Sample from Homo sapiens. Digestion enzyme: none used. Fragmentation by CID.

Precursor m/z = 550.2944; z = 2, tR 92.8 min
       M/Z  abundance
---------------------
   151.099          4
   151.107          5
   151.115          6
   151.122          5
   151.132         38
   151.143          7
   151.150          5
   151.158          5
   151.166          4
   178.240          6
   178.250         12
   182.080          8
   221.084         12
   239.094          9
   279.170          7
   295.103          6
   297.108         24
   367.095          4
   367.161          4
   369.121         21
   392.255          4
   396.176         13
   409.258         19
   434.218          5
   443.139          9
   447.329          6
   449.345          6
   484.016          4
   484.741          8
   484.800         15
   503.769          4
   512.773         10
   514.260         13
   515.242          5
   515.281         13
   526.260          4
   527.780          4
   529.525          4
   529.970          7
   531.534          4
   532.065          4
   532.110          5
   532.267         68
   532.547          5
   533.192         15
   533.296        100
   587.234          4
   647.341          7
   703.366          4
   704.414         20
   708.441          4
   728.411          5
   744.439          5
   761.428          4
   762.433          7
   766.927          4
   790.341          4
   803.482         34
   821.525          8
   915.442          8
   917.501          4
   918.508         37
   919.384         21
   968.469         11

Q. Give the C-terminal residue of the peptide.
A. Tyrosine [Y].

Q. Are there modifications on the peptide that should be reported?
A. No, none.

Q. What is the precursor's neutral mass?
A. 1098.574 Da, obtained as 2 × (m/z − 1.00728).

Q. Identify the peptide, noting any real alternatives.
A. WPLPPIVDY (99%)

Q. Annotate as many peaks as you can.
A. y_1 = 182.080 | y_2 = 297.108 | y_3 = 396.176 | y_6 = 703.366 | b_6 = 704.414 | b_7 = 803.482 | b_8 = 918.508